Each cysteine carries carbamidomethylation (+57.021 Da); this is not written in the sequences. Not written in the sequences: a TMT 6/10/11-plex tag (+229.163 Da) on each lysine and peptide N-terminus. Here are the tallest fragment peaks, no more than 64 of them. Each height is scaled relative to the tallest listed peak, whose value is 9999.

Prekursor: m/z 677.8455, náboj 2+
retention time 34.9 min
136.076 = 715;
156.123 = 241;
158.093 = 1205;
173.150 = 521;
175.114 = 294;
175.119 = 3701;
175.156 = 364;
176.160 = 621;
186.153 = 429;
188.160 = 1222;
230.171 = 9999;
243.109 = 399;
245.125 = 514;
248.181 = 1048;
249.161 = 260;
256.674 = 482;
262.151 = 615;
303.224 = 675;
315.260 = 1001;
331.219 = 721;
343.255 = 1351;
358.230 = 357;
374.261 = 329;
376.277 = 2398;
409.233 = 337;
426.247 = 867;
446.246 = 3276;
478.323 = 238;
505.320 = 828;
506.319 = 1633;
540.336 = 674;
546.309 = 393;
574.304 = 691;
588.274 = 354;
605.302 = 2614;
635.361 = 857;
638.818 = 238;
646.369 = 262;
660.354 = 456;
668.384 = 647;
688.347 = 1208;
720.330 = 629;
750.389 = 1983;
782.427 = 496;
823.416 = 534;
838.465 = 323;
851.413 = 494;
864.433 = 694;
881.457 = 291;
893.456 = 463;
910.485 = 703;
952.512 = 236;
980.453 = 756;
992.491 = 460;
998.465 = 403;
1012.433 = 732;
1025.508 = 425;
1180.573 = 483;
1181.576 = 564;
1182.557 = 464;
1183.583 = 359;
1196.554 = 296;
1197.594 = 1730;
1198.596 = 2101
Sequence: LYEDNQTSR
Est. probability: 99%
Modifications: only the fixed ones; Chemical formula: C54[13C]4H92N15[15N]O21; Calculated monoisotopic mass: 1353.6727 Da; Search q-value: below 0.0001; From protein: Guanine nucleotide-binding protein G(z) subunit alpha (Gnaz, O70443); Position in protein: 235-243; Organism: Mus musculus; Observed mass: 1353.676 Da; Order taken from the database: none
Annotated peaks: 175.12 (y1 +R), 262.15 (y2 +S), 605.30 (y5 +NQT), 720.33 (y6 +D), 1012.43 (y8 +YE), 343.26 (b1 +L), 506.32 (b2 +Y), 635.36 (b3 +E), 750.39 (b4 +D), 864.43 (b5 +N), 992.49 (b6 +Q), 1180.57 (b8 +TS), 158.09 (y1-NH3), 245.13 (y2-NH3), 588.27 (y5-NH3), 315.26 (a1), 478.32 (a2), 136.08 (immonium Y), 230.17 (cleaved tag), 1181.58 (b8+i)
Probably co-isolated: TDQNYEK (2+), giving 376.28 (y1), 446.25 (b2), 505.32 (y2), 574.30 (b3), 668.38 (y3), 688.35 (b4), 782.43 (y4), 851.41 (b5), 910.49 (y5), 980.45 (b6), 1025.51 (y6)

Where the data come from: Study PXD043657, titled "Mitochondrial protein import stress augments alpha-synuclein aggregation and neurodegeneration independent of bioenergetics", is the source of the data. The sample originates from Mus musculus. Recorded for this sample: material: spinal cord, Triton X-100 insoluble fraction; extract: 0.5% Triton X-100 insoluble fraction. Digest: trypsin. Run on Orbitrap Fusion Lumos.